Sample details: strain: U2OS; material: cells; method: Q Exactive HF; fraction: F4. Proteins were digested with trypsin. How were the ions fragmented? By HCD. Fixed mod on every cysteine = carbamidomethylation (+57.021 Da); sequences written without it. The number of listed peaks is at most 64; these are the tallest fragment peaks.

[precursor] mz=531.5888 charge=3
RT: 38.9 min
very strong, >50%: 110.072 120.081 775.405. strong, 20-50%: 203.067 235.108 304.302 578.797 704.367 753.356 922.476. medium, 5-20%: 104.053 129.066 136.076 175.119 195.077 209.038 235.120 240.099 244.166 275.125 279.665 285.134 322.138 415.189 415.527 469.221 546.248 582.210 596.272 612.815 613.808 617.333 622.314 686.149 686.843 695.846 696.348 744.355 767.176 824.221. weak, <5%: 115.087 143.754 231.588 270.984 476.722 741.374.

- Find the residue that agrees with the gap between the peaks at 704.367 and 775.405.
  The match is alanine (A): gap 71.038, residue mass 71.037.

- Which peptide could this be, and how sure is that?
  SN(+0.98)FSPHFASSNQLR, near certain, 99%

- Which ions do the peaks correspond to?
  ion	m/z
y1	175.119
y5	617.333
y6	704.367
y7	775.405
y8	922.476
y10 2+	578.797
y11 2+	622.314
y12 2+	695.846
y13 2+	753.356
b2	203.067
y12-H2O 2+	686.843
y13-H2O 2+	744.355
a3	322.138
internal-FS	235.108
internal-PH	235.120
internal-HF	285.134
internal-FSPH	469.221
immonium H	110.072
immonium F	120.081
y12 2+ iso1	696.348

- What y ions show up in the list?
  y1, y5, y6, y7, y8, y10, y11, y12 and y13.

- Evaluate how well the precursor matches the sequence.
  Calculation gives m/z 531.5866, hence an error of +4.2 ppm.

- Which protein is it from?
  Highly divergent homeobox (HDX, Q7Z353), residues 395 to 408.